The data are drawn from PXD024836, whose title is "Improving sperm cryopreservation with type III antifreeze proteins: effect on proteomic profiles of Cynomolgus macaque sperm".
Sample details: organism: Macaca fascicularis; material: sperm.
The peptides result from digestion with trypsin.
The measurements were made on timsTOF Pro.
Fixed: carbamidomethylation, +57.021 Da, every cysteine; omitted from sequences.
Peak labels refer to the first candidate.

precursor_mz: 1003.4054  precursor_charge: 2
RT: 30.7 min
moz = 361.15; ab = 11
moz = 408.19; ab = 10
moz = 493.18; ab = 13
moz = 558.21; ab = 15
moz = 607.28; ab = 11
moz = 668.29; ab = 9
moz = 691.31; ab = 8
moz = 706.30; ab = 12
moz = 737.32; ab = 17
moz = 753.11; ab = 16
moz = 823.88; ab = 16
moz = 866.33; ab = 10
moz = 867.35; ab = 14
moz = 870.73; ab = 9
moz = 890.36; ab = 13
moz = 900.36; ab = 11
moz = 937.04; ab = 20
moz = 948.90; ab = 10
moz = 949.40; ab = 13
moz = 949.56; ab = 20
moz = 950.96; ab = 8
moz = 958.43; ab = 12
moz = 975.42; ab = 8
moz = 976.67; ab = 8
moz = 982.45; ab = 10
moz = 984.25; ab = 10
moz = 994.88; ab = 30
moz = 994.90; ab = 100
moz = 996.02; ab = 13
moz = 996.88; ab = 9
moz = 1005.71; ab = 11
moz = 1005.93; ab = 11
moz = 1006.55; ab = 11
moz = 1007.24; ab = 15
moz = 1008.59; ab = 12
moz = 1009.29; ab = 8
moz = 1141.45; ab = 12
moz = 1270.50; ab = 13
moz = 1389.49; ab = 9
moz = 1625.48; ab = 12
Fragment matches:
* 706.30 = y6
* 866.33 = y7 +C
* 737.32 = b6
* 994.90 = parent-NH3^2
Interpretation: QVQSYMEHHCNNSTDR
Certainty: 55%
Neutral mass: 2004.796 Da